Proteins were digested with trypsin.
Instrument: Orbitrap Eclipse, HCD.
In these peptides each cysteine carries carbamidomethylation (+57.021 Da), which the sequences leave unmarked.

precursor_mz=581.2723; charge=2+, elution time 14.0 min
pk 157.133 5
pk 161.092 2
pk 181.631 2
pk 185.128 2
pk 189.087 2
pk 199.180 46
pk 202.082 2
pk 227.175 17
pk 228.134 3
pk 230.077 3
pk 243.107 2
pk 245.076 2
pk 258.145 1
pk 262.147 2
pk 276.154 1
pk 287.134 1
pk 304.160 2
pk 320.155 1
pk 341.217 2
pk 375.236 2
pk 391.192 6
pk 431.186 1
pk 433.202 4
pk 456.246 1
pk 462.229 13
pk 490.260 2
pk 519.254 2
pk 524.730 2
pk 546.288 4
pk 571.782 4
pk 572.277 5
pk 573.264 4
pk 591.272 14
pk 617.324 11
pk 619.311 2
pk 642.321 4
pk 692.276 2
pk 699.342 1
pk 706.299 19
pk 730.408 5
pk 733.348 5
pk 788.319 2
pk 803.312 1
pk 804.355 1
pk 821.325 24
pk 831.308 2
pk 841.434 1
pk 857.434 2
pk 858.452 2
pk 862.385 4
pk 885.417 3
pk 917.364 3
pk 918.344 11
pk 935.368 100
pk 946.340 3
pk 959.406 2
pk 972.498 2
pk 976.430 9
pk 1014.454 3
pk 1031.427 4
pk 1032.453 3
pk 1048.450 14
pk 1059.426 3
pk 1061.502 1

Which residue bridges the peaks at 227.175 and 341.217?
Gap 114.042: asparagine (N), residue mass 114.043.

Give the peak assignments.
199.18 [a2]; 202.08 [int(ND-CO)]; 227.18 [b2]; 228.13 [int(LN)]; 230.08 [int(ND)]; 245.08 [int(DE)]; 287.13 [y2-NH3]; 304.16 [y2]; 341.22 [b3]; 391.19 [y3]; 456.25 [b4]; 462.23 [y4]; 524.73 [y9²⁺]; 573.26 [y5-H2O]; 591.27 [y5]; 706.30 [y6]; 803.31 [y7-H2O]; 821.33 [y7]; 917.36 [y8-H2O]; 918.34 [y8-NH3]; 935.37 [y8]; 1031.43 [y9-NH3]; 1048.45 [y9]

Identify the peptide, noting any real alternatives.
1. LLNDDEASRE 0.99

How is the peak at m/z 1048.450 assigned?
The ion at m/z 1048.450 is y9, corresponding to the last 9 residues (LNDDEASRE), charge 1+.

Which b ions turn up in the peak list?
b2, b3 and b4.

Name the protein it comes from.
Pleiotropic ABC efflux transporter of multiple drugs (PDR5, P33302), residues 468 to 477.

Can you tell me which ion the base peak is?
The peak at m/z 935.368 comes from y8, that is, the last 8 residues (NDDEASRE), charge 1+.